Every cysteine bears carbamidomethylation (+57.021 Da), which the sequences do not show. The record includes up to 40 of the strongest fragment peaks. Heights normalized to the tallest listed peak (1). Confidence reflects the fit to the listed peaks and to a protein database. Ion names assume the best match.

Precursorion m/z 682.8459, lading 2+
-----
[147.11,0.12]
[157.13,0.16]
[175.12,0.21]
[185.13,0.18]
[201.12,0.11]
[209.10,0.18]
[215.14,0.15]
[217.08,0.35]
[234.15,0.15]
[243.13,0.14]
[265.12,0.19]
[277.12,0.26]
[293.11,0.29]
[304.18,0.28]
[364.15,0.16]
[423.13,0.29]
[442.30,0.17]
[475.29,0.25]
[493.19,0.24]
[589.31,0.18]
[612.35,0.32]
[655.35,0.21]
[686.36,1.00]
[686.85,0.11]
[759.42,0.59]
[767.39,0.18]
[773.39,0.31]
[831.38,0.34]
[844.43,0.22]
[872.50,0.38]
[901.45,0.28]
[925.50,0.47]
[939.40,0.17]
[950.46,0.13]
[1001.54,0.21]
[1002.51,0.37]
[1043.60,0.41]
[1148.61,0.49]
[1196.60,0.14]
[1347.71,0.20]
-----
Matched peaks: y7 (759.42), y10 (1148.61), y8 (872.50), b2 (217.08), y6 (612.35), y5 (475.29), b4 (493.19), y9 (1001.54), b3 (364.15), y2 (234.15), y1 (147.11)
Call: TDFEIFHGLASK (confidence 99%)
PTMs: none | Chemical formula: C63H93N15O19 | Precursor mass error: +0.0 ppm | Intensity explained: 31% | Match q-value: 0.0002 | Neutral mass: 1363.677 Da | Order not shown by the fragments: T1-D2, G8-A10

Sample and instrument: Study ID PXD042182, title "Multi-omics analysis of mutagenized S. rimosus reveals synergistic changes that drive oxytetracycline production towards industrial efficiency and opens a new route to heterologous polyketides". The sample material stems from Streptomyces rimosus subsp. rimosus. Experimental condition: material: cells. Digestion of the proteins employed trypsin. Run on Q Exactive HF. Peaks come from MaxQuant's processed lists, in which most multiply charged fragments are given as 1+.